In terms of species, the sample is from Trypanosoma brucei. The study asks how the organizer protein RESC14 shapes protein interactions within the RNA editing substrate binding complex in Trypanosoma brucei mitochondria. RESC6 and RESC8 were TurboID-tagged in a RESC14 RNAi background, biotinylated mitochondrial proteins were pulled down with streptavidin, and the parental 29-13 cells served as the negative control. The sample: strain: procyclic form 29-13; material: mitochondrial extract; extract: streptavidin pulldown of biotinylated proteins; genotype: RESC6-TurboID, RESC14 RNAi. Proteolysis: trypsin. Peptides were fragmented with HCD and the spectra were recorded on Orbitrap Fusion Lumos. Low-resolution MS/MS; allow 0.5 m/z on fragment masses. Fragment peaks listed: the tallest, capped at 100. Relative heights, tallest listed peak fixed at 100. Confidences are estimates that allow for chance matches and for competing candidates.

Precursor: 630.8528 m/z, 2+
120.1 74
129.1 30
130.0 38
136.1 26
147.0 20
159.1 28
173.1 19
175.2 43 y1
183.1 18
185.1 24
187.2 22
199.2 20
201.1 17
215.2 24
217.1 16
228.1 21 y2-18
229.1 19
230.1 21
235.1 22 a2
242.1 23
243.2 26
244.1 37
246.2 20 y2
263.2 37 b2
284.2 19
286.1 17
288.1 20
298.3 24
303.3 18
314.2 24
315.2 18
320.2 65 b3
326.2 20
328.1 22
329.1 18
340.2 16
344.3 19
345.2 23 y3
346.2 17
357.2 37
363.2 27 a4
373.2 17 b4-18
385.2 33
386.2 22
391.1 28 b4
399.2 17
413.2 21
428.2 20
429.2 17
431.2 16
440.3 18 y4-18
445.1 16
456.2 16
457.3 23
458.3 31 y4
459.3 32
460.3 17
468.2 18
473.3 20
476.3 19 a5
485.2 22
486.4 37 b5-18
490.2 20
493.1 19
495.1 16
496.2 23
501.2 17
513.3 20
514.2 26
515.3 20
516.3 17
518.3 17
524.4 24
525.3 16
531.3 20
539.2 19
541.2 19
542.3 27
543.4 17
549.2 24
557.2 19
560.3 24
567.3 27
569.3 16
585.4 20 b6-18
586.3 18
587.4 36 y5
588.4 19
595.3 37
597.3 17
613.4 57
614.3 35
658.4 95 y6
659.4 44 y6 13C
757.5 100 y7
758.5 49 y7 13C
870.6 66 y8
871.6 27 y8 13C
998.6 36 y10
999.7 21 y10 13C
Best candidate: FDGALVAELVAR
Est. probability: 99%
Formula: C57H93N15O17
Mass error: +2.9 ppm
Bonds covered: 10 of 11
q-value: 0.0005
Protein: Uncharacterized protein (Tb03.30P12.1020, Q57ZA6)
Order not fixed by the main ion series: F1-D2